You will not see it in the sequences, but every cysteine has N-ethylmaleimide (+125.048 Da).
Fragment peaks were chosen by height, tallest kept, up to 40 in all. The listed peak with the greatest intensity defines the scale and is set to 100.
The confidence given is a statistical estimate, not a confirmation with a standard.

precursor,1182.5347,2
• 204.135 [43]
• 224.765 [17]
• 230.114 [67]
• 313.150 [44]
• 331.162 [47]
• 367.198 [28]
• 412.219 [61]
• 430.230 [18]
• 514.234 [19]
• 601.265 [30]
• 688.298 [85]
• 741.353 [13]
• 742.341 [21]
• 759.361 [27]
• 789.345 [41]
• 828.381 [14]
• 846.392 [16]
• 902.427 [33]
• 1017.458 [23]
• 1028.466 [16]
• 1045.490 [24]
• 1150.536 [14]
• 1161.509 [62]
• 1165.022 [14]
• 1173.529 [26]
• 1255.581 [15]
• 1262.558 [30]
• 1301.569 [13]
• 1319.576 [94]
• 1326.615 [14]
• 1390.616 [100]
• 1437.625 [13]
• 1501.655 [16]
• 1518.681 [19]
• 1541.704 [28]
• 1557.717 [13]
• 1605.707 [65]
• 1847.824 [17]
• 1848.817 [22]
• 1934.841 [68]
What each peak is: y2 (204.135) | b2 (230.114) | b3-H2O (313.150) | b3 (331.162) | y3 (367.198) | b4-H2O (412.219) | b4 (430.230) | y4 (514.234) | y5 (601.265) | y6 (688.298) | b7-H2O (741.353) | b7-NH3 (742.341) | b7 (759.361) | y7 (789.345) | b8-H2O (828.381) | b8 (846.392) | y8 (902.427) | y9 (1017.458) | b10-NH3 (1028.466) | b10 (1045.490) | precursor-CH4SO++ (1150.536) | y11 (1161.509) | precursor-H2O++ (1173.529) | y13-CH4SO (1255.581) | y12 (1262.558) | y13-H2O (1301.569) | y13 (1319.576) | y14-CH4SO (1326.615) | y14 (1390.616) | y15-NH3 (1501.655) | y15 (1518.681) | y16-CH4SO (1541.704) | b16-H2O (1557.717) | y16 (1605.707) | y18 (1847.824) | y18 isotope (1848.817) | y19 (1934.841)
Call: TQTVSNQSQAGTGSDLTSSM(+15.99)YGK (almost certain, 99%)
Modifications: oxidation on M20 | Monoisotopic mass: 2363.0547 Da | Precursor mass error: +0.1 ppm | Share of listed intensity explained: 97% | Bonds covered: 18 of 22 | From protein: Protein lingerer (lig, Q86S05) | Precursor neutral mass: 2363.055 Da

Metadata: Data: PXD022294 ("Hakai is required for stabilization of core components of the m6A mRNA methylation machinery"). The sample material stems from Drosophila melanogaster. Conditions of this sample: strain: S2R+; material: cells; genotype: control knockdown (lacZ dsRNA). The peptides result from digestion with trypsin. Spectra were recorded on Q Exactive Plus using HCD fragmentation.